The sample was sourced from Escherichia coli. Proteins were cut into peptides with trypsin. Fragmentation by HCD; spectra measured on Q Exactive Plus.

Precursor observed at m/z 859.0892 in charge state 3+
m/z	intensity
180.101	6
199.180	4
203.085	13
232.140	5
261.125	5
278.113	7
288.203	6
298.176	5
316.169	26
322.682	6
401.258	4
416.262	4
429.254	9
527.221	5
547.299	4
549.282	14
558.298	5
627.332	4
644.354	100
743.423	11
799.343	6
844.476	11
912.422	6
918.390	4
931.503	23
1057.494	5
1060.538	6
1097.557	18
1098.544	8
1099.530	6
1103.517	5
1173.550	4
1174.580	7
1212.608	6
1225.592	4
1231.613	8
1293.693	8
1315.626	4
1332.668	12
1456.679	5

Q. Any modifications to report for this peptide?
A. No, there is none to report.

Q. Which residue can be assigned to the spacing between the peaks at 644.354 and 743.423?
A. Measured gap 99.069 versus residue mass 99.068: a match to valine (V).

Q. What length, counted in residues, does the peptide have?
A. Length: 25 residues.

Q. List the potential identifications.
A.
* AMLIEGADANASVTGNESTVPMQLR | 0.99

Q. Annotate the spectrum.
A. y2 = 288.20, y3 = 416.26, y4 = 547.30, y5 = 644.35, y5 2+ = 322.68, y6 = 743.42, y7 = 844.48, y8 = 931.50, y9 = 1060.54, y10 = 1174.58, y11 = 1231.61, y12 = 1332.67, b2 = 203.09, b3 = 316.17, b4 = 429.25, b5 = 558.30, b11 = 1057.49, y5-NH3 = 627.33, y12-NH3 = 1315.63, b13-H2O = 1225.59, a4 = 401.26, int TVP = 298.18

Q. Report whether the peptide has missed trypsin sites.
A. There are none.

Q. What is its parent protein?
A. Protein TraB (traB, P41067), residues 222 to 246.

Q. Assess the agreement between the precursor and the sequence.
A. Calculated m/z: 859.0879; error: +1.5 ppm.